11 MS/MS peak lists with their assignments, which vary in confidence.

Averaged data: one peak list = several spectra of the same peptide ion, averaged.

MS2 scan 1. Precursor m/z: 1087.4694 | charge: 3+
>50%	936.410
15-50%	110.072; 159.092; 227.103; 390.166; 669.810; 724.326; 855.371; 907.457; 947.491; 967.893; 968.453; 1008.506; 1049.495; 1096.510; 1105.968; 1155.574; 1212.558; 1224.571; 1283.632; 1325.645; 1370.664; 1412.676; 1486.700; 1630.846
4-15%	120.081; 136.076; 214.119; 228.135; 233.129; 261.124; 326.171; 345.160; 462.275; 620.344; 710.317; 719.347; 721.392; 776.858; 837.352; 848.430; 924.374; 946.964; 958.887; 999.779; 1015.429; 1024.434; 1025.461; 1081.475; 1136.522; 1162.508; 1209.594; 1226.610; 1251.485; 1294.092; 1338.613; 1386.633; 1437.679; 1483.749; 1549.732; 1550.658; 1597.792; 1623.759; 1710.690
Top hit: FDFPDRDDEN[+0.9840]WLC[+57.0215]HSLYLPESESMTR
Assignment confidence: very likely, 85%
Taxon: Escherichia coli; Order not fixed by the main ion series: F1-C13, P19-E20, S21-R26
Fragment matches:
110.072 → immonium H
120.081 → immonium F
136.076 → immonium Y
159.092 → immonium W
710.317 → y6+
936.410 → y8+
1049.495 → y9+
1081.475 → precursor-H2O+++
1212.558 → y10+
1325.645 → y11+
1412.676 → y12+
1549.732 → y13+

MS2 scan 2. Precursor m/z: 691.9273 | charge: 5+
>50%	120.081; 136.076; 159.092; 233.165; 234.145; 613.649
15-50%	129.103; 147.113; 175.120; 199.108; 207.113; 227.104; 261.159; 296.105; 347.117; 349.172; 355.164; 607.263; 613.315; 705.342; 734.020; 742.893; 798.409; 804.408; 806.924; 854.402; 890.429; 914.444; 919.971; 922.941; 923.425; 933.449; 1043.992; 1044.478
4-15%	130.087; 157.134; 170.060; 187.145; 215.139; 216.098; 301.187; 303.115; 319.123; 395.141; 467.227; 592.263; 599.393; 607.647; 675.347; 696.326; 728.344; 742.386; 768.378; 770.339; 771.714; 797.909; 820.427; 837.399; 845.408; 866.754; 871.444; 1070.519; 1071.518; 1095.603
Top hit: FLWC[+57.0215]YASNTLINQHGDINHTHEVLQDDSK
Assignment confidence: near certain, 99%
Taxon: Escherichia coli; Order not fixed by the main ion series: F1-L2, W3-C4, A6-T9, N12-Q13, G15-D16, I17-T20, Q25-D26
Fragment matches:
120.081 → immonium F
129.103 → y1-H2O+
130.087 → y1-NH3+
136.076 → immonium Y
147.113 → y1+
159.092 → immonium W
187.145 → TL-CO internal
215.139 → TL internal
216.098 → NT internal
233.165 → a2+
234.145 → y2+
261.159 → b2+
319.123 → WC[+57.0215]-CO internal
347.117 → WC[+57.0215] internal
349.172 → y3+
395.141 → C[+57.0215]YA internal
467.227 → y8++
592.263 → y5+
607.263 → b4+
696.326 → y18+++
705.342 → y6+
734.020 → y19+++
768.378 → y13++
770.339 → b5+
771.714 → y20+++
804.408 → y7+
845.408 → y15-H2O++
854.402 → y15++
922.941 → y16++
933.449 → y8+
1043.992 → y18++
1044.478 → y18++ 13C
1070.519 → y9+
1071.518 → y9+ 13C

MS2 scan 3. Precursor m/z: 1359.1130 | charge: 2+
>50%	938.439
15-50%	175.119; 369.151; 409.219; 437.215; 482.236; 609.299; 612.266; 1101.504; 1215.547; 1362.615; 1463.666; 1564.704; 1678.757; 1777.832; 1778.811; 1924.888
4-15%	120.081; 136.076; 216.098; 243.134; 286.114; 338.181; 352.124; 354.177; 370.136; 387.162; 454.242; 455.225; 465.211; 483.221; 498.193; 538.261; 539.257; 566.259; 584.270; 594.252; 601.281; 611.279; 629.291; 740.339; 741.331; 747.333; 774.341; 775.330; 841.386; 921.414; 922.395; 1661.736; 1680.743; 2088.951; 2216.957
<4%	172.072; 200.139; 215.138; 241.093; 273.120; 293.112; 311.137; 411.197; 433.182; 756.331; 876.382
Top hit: GGGNTIEYFVN[+0.9840]TTFNYPTMAEAYR
Assignment confidence: near certain, 99%
Taxon: Escherichia coli; Order not fixed by the main ion series: I6-E7, Y8-F9, V10-N11
Fragment matches:
120.081 → immonium F
136.076 → immonium Y
172.072 → b3+
175.119 → y1+
215.138 → TI internal
216.098 → NT internal
243.134 → IE internal
273.120 → GNT internal
286.114 → b4+
293.112 → EY internal
311.137 → YF internal
338.181 → y2+
369.151 → b5-H2O+
370.136 → b5-NH3+
387.162 → b5+
409.219 → y3+
482.236 → b6-H2O+
483.221 → b6-NH3+
538.261 → y4+
539.257 → EYFV internal
609.299 → y5+
611.279 → b7-H2O+
612.266 → b7-NH3+
629.291 → b7+
740.339 → y6+
741.331 → y6+ 13C
774.341 → b8-H2O+
775.330 → b8-NH3+
841.386 → y7+
921.414 → b9-H2O+
922.395 → b9-NH3+
938.439 → y8+
1101.504 → y9+
1215.547 → y10+
1362.615 → y11+
1463.666 → y12+
1564.704 → y13+
1661.736 → y14-H2O+
1778.811 → y15+
2088.951 → y17+

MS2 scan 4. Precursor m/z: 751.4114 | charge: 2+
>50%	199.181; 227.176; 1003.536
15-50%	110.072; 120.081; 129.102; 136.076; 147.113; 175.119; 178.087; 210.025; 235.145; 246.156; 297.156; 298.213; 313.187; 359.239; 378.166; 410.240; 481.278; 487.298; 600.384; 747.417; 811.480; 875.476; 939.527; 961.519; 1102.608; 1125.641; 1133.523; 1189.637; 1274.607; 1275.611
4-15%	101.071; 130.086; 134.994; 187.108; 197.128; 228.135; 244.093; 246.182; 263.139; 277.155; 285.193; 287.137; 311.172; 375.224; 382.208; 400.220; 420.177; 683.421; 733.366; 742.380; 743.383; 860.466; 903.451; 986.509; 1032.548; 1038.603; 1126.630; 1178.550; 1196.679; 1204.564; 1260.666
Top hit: GALASVQQM[+15.9949]IQLAR
Assignment confidence: near certain, 99%
Taxon: Escherichia coli; Order not fixed by the main ion series: G1-L3
Fragment matches:
101.071 → a2+
175.119 → y1+
246.156 → y2+
285.193 → a4+
313.187 → b4+
359.239 → y3+
382.208 → b5-H2O+
400.220 → b5+
481.278 → b6-H2O+
487.298 → y4+
600.384 → y5+
683.421 → y6-CH4SO+
747.417 → y6+
811.480 → y7-CH4SO+
875.476 → y7+
939.527 → y8-CH4SO+
986.509 → y8-NH3+
1003.536 → y8+
1038.603 → y9-CH4SO+
1102.608 → y9+
1125.641 → y10-CH4SO+
1126.630 → y10-CH4SO+ 13C
1189.637 → y10+
1196.679 → y11-CH4SO+
1260.666 → y11+

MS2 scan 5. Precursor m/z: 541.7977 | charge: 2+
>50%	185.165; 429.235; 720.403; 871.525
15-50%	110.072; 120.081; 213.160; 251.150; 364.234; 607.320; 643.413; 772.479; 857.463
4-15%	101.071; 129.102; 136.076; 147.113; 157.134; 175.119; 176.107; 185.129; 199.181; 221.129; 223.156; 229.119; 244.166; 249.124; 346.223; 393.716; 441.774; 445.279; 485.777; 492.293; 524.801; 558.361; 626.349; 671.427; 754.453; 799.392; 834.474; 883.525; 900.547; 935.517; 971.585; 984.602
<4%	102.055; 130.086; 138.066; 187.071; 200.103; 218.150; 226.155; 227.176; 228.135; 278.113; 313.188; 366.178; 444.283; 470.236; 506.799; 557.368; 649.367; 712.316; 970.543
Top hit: FTYNLSLPK
Assignment confidence: very likely, 90%
Order not fixed by the main ion series: Y3-N4, S6-L7
Fragment matches:
120.081 → immonium F
129.102 → y1-H2O+
130.086 → y1-NH3+
136.076 → immonium Y
147.113 → y1+
221.129 → a2+
226.155 → y2-H2O+
244.166 → y2+
249.124 → b2+
444.283 → y4+
557.368 → y5+
834.474 → y7+
935.517 → y8+

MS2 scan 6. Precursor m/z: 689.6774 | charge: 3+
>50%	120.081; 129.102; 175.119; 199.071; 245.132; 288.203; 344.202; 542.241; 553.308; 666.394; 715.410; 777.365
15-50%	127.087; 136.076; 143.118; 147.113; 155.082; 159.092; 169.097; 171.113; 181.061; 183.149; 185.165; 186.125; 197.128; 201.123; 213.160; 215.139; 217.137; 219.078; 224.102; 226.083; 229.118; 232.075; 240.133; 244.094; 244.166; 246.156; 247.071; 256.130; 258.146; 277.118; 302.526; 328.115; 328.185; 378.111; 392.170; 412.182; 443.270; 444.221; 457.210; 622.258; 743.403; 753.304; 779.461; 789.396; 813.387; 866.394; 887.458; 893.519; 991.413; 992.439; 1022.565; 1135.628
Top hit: GGENVSC[+57.0215]VELENIIATHPK
Assignment confidence: very likely, 90%
Order not fixed by the main ion series: G1-E3, N4-V5, S6-L10, N12-I13, A15-H17
Fragment matches:
129.102 → y1-H2O+
147.113 → y1+
226.083 → b3-H2O+
244.094 → b3+
244.166 → y2+
457.210 → b5+
553.308 → y5+
666.394 → y6+
893.519 → y8+
1022.565 → y9+

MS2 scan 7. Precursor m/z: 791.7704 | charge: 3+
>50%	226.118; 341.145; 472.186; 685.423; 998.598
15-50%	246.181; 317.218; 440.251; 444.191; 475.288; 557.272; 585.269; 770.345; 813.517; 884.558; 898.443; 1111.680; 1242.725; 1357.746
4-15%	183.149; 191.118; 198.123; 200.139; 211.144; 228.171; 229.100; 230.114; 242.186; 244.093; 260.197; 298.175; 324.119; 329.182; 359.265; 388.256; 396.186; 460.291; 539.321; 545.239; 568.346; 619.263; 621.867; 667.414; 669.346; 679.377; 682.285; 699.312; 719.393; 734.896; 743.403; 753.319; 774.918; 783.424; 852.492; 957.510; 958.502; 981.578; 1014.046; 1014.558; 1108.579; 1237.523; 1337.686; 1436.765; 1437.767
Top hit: FAKLEQYFDRINQVYVVLK
Assignment confidence: very likely, 90%
Taxon: Escherichia coli; Order not fixed by the main ion series: F1-K3, E5-V16, L18-K19
Fragment matches:
191.118 → a2+
242.186 → y2-H2O+
260.197 → y2+
359.265 → y3+
460.291 → b4+
957.510 → y15++
1014.046 → y16++
1014.558 → y16++ 13C

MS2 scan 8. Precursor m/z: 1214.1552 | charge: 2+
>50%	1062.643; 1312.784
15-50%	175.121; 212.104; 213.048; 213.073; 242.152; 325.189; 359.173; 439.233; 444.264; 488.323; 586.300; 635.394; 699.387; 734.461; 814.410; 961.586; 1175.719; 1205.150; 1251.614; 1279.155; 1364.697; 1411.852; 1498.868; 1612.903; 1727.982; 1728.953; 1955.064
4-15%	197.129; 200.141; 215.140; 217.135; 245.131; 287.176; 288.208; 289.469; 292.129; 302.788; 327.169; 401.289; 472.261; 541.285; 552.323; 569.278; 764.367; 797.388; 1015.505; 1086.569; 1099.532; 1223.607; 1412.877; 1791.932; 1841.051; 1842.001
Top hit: FPNLNLDN[+0.9840]SVHITNLVFSILR
Assignment confidence: very likely, 95%
Taxon: Escherichia coli; Order not fixed by the main ion series: F1-P2, N14-L15
Fragment matches:
175.121 → y1+
197.129 → IT-H2O internal
212.104 → PN internal
215.140 → IT internal
217.135 → a2+
245.131 → b2+
288.208 → y2+
325.189 → PNL internal
359.173 → b3+
401.289 → y3+
439.233 → PNLN internal
444.264 → a4+
472.261 → b4+
488.323 → y4+
552.323 → PNLNL internal
569.278 → b5-NH3+
586.300 → b5+
635.394 → y5+
699.387 → b6+
734.461 → y6+
797.388 → b7-NH3+
814.410 → b7+
961.586 → y8+
1062.643 → y9+
1175.719 → y10+
1205.150 → precursor-H2O++
1312.784 → y11+
1411.852 → y12+
1412.877 → y12+ 13C
1498.868 → y13+
1728.953 → y15+
1842.001 → y16+

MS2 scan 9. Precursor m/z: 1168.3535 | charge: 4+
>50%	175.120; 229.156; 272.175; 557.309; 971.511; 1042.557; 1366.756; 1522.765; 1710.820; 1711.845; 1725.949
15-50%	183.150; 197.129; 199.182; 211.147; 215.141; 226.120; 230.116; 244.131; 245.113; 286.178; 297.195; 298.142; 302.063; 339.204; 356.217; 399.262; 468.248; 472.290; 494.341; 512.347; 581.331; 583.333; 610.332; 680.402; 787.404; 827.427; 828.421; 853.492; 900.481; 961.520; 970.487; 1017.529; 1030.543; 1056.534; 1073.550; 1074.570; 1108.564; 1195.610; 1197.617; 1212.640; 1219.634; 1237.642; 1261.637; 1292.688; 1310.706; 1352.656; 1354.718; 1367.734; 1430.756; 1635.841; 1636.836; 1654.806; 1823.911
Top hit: FGQNFLNDQFVIDSIVSAINPQKGQAMVEIGPGLAALTEPVGER
Assignment confidence: toss-up, 60%
Fragment matches:
175.120 → y1+
286.178 → ALT internal
339.204 → PGLA internal
557.309 → y5+
610.332 → PQKGQA internal
787.404 → y7+
900.481 → y8+
971.511 → y9+
1042.557 → y10+
1195.610 → y12-NH3+
1212.640 → y12+
1292.688 → y13-NH3+
1366.756 → y14+
1522.765 → b28-H2O++

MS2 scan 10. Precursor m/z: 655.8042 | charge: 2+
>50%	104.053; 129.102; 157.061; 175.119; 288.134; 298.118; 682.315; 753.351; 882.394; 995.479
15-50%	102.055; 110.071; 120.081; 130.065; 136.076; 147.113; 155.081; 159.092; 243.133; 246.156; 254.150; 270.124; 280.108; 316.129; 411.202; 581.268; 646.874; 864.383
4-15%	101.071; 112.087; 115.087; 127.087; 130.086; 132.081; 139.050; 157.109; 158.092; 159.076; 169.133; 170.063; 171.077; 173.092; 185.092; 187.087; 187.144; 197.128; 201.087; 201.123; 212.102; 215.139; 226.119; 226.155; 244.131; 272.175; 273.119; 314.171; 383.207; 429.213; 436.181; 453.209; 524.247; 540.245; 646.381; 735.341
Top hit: EWLEATGAYDR
Assignment confidence: near certain, 99%
Order not fixed by the main ion series: E1-W2, Y9-D10
Fragment matches:
102.055 → a1+
112.087 → immonium R-NH3
136.076 → immonium Y
155.081 → AT-H2O internal
157.109 → y1-H2O+
158.092 → y1-NH3+
159.076 → TG internal
159.092 → immonium W
173.092 → AT internal
175.119 → y1+
201.087 → EA internal
215.139 → LE-CO internal
243.133 → LE internal
273.119 → y2-NH3+
288.134 → a2+
298.118 → b2-H2O+
314.171 → LEA internal
316.129 → b2+
411.202 → b3-H2O+
429.213 → b3+
436.181 → y3-NH3+
453.209 → y3+
524.247 → y4+
540.245 → b4-H2O+
581.268 → y5+
682.315 → y6+
735.341 → y7-H2O+
753.351 → y7+
864.383 → y8-H2O+
882.394 → y8+
995.479 → y9+

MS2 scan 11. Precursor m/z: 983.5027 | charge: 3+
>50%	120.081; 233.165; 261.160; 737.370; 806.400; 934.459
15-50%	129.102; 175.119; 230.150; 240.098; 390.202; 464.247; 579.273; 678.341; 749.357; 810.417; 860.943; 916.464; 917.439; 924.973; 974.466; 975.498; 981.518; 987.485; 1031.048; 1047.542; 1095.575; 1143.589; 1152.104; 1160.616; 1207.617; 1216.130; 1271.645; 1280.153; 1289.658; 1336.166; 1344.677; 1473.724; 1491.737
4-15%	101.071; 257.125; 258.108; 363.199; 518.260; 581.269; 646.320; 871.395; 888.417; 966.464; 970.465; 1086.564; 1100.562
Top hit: FLEQQNQVLQTKW[+15.9949]ELLQQMN[+0.9840]VGTR
Assignment confidence: near certain, 99%
Order not fixed by the main ion series: F1-L2, N6-Q7, M19-T23
Fragment matches:
101.071 → immonium Q
120.081 → immonium F
175.119 → y1+
230.150 → TK internal
233.165 → a2+
240.098 → EQ-H2O internal
257.125 → QQ internal
258.108 → EQ internal
261.160 → b2+
390.202 → b3+
518.260 → b4+
646.320 → b5+
678.341 → y6+
737.370 → y12-H2O++
806.400 → y7+
810.417 → y13++
860.943 → y14++
871.395 → b7-NH3+
888.417 → b7+
917.439 → y8-NH3+
924.973 → y15++
934.459 → y8+
970.465 → b8-NH3+
981.518 → y16++
987.485 → b8+
1031.048 → y17++
1047.542 → y9+
1086.564 → y18-NH3++
1100.562 → b9+
1143.589 → y10-NH3+
1152.104 → y19++
1160.616 → y10+
1207.617 → y20-NH3++
1216.130 → y20++
1271.645 → y11-H2O+
1280.153 → y21++
1289.658 → y11+
1336.166 → y22-NH3++
1344.677 → y22++
1473.724 → y12-H2O+
1491.737 → y12+

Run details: Sampled organism(s): Escherichia coli. Which fragmentation method? HCD.